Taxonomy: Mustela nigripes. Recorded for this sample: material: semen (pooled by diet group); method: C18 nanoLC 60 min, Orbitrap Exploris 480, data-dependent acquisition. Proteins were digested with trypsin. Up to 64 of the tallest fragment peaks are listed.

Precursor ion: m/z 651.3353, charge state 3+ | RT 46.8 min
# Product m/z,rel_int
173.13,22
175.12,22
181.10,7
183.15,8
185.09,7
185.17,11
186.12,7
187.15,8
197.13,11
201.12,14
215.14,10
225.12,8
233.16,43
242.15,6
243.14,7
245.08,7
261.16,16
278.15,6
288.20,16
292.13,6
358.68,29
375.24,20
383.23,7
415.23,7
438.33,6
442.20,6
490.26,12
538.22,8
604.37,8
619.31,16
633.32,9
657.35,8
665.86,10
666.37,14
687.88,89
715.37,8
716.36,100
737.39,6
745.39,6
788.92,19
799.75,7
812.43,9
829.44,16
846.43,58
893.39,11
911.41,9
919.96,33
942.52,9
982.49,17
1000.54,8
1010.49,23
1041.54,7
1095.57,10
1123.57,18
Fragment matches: [(173.13, "int. TV-CO"), (175.12, "y1"), (187.15, "int. IT-CO"), (197.13, "int. IT-H2O"), (201.12, "int. TV"), (215.14, "int. IT"), (233.16, "a2"), (245.08, "int. ED"), (261.16, "b2"), (358.68, "y6++"), (375.24, "y3"), (415.23, "y7++"), (490.26, "y4"), (619.31, "y5"), (716.36, "y6"), (788.92, "y14++"), (829.44, "y7"), (846.43, "y15++"), (893.39, "b8-H2O"), (911.41, "b8"), (919.96, "y16++"), (942.52, "y8"), (982.49, "a9"), (1010.49, "b9"), (1095.57, "a10"), (1123.57, "b10")]
Proposed peptides:
* LFDSDPITVILPEDLSR, carrying a sodium ion in place of a proton (+21.982 Da) at an undetermined site | strong, 90%